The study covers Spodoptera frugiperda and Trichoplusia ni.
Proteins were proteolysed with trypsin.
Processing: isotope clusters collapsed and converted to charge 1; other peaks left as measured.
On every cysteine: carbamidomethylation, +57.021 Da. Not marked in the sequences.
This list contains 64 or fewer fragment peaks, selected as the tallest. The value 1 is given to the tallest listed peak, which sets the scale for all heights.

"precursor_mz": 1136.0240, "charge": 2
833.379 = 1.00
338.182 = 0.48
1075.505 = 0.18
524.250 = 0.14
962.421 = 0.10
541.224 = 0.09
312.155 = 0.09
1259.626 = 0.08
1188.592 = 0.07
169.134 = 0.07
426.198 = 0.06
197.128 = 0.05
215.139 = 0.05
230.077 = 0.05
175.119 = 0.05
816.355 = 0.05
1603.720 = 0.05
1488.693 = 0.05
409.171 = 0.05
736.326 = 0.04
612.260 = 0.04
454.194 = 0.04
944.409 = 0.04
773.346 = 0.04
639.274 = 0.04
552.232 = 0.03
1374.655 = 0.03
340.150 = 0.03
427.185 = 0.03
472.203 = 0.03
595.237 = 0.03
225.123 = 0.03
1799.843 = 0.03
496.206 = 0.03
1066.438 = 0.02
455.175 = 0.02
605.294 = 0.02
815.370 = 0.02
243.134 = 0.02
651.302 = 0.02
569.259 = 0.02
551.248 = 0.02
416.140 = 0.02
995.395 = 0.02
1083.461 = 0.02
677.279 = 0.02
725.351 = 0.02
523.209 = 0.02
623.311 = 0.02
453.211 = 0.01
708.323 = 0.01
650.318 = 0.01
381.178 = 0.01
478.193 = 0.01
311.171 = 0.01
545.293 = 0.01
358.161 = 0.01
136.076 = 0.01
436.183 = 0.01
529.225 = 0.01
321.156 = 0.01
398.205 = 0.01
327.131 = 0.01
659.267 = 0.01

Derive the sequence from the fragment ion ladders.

The precursor sits at m/z 1136.0240 with charge 2+, so the neutral mass is 2270.033 Da.

From a start of water plus a proton (19.018), the y ions read from the C-terminal end:
y1 175.119: +156.101 = R
y2 338.182: +163.063 = Y
y3 453.211: +115.029 = D
y4 524.250: +71.039 = A
y5 639.274: +115.024 = D
y6 736.326: +97.052 = P
y7 833.379: +97.053 = P
y8 962.421: +129.042 = E
y9 1075.505: +113.084 = L/I
y10 1188.592: +113.087 = L/I
y11 1259.626: +71.034 = A
y12 1374.655: +115.029 = D
y13 1488.693: +114.038 = N
y14 1603.720: +115.027 = D
y16 1799.843: +196.123 = a gap (could be P + V, in either order)
Difference between MH+ and the last y ion: 471.20 = a gap, left open

b ladder, starting at 1.007 for a proton, read from the N-terminus:
b2 243.134: +242.127 = a gap (could be E + L/I, or K + N, in either order)
b3 358.161: +115.027 = D
b4 472.203: +114.042 = N
b5 569.259: +97.056 = P
b 1083.461: +514.202 = a gap, left open

The complement of y 1603.720 lies 99.07 from b 569.259: V

Reading, N- to C-terminus: [242.127]DNPVDNDALLEPPDADYR (unresolved stretches are given as masses). Mass does not tell L from I, so L stands for either.

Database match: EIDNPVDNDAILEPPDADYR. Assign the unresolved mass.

242.127 = EI (calculated 242.127)
Peptide mass: 2270.034 Da (calculated).

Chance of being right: 99%
Labelled peaks: {"136.076": "Y immonium", "169.134": "int PV-CO", "175.119": "y1", "197.128": "int PV", "215.139": "a2", "225.123": "b2-H2O", "230.077": "int DN", "243.134": "b2", "311.171": "int NPV", "312.155": "int PVD", "321.156": "y2-NH3", "327.131": "int DNP", "338.182": "y2", "340.150": "b3-H2O", "358.161": "b3", "381.178": "int PPDA", "416.140": "int DNDA", "426.198": "int DNPV", "436.183": "y3-NH3", "453.211": "y3", "454.194": "b4-H2O", "455.175": "b4-NH3", "472.203": "b4", "496.206": "int PPDAD", "524.250": "y4", "541.224": "int PVDND", "551.248": "b5-H2O", "552.232": "b5-NH3", "569.259": "b5", "612.260": "int PVDNDA", "639.274": "y5", "650.318": "b6-H2O", "651.302": "b6-NH3", "659.267": "int PPDADY", "736.326": "y6", "815.370": "y7-H2O", "816.355": "y7-NH3", "833.379": "y7", "944.409": "y8-H2O", "962.421": "y8", "995.395": "b9-NH3", "1066.438": "b10-NH3", "1075.505": "y9", "1083.461": "b10", "1188.592": "y10", "1259.626": "y11", "1374.655": "y12", "1488.693": "y13", "1603.720": "y14", "1799.843": "y16"}